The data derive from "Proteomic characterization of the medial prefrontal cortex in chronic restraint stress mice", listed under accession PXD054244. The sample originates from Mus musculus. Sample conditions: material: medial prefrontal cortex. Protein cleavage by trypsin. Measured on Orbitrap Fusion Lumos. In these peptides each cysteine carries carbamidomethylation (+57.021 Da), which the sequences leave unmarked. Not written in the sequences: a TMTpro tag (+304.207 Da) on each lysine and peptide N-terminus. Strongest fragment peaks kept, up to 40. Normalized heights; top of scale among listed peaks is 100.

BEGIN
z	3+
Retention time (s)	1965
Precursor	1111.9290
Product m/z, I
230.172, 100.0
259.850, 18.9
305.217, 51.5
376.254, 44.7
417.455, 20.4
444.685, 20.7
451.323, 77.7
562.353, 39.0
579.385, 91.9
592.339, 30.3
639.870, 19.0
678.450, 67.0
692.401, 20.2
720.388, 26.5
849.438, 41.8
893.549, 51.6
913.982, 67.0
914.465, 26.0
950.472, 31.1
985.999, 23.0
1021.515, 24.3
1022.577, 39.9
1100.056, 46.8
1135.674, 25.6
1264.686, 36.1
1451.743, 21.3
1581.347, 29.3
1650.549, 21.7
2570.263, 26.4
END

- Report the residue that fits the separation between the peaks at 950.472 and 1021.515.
  Here the gap is 71.043, a match for alanine (A) with its residue mass of 71.037.

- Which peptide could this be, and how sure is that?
  ASEQETAKEEDGSVELESQVQK
Confidence in the match: 99%

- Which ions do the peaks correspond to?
  y1 (451.323) | y2 (579.385) | y3 (678.450) | y5 (893.549) | y6 (1022.577) | y7 (1135.674) | b1 (376.254) | b3 (592.339) | b4 (720.388) | b5 (849.438) | b6 (950.472) | b7 (1021.515) | b11++ (913.982) | b13++ (985.999) | b15++ (1100.056) | y2-NH3 (562.353) | tag ion (305.217)

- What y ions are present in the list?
  y1, y2, y3, y5, y6 and y7.